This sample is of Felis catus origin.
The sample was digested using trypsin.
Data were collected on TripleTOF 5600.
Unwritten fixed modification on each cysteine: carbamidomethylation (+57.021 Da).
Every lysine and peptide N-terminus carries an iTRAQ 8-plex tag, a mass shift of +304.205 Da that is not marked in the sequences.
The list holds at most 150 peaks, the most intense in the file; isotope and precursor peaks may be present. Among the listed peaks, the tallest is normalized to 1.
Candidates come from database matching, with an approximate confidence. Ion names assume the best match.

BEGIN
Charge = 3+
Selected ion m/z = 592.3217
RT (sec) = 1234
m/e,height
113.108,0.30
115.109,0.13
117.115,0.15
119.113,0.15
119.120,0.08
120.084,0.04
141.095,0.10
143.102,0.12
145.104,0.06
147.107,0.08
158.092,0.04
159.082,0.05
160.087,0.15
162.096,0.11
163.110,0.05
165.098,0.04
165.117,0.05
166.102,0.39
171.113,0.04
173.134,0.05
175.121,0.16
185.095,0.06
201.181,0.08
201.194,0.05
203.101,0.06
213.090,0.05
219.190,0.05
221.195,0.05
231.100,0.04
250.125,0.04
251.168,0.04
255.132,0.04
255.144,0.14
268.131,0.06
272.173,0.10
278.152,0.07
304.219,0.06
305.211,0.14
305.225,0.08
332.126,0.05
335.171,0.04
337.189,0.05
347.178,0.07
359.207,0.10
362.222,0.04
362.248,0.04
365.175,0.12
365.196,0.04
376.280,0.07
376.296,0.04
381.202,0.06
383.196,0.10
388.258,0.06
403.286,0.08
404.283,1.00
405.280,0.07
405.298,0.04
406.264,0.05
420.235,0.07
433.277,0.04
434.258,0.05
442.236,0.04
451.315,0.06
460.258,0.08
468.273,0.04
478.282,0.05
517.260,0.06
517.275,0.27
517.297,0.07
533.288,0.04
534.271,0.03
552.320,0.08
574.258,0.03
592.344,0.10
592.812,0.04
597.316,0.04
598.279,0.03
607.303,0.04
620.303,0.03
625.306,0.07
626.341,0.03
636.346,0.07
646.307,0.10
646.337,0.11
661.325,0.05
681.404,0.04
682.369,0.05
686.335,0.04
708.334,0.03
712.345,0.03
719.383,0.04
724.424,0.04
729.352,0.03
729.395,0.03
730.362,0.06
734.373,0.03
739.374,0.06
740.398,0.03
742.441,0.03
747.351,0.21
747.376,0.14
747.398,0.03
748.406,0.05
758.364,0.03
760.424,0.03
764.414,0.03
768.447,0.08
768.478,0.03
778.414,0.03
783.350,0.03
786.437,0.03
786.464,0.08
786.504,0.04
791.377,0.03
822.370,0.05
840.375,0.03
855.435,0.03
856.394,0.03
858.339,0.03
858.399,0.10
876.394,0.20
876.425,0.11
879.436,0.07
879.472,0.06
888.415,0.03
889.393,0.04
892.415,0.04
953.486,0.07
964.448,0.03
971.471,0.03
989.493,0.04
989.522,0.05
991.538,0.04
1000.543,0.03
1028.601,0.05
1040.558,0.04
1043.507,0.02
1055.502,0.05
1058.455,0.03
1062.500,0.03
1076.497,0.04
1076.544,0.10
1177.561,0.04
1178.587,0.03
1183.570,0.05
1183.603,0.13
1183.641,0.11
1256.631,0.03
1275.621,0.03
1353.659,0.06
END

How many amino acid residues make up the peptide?
A total of 14 residues.

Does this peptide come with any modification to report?
No, none.

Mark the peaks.
175.121 y1 | 272.173 y2 | 359.207 y3 | 460.258 y4 | 517.275 y5 | 646.307 y6 | 747.351 y7 | 876.394 y8 | 989.493 y9 | 1076.544 y10 | 1177.561 y11 | 686.335 y13(2+) | 404.283 b1 | 786.464 b5 | 1028.601 b7 | 158.092 y1-NH3 | 255.144 y2-NH3 | 442.236 y4-H2O | 729.352 y7-H2O | 365.175 y7-H2O(2+) | 858.399 y8-H2O | 971.471 y9-H2O | 1256.631 y12-H2O | 1353.659 y13-H2O | 768.447 b5-H2O | 376.280 a1 | 383.196 int. PPTS | 305.211 whole tag | 113.108 reporter | 115.109 reporter | 117.115 reporter | 119.113 reporter | 119.120 reporter

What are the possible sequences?
VPPTSLETEGTSPR
P(correct): 0.99
Other possibilities: none

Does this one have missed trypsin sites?
None were missed.

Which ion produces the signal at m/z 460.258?
Assignment for m/z 460.258: y4, i.e. the last 4 residues (TSPR), charge 1+.

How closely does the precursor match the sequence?
By calculation the m/z is 592.3211, which means an error of +1.0 ppm.

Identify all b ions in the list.
b1, b5 and b7.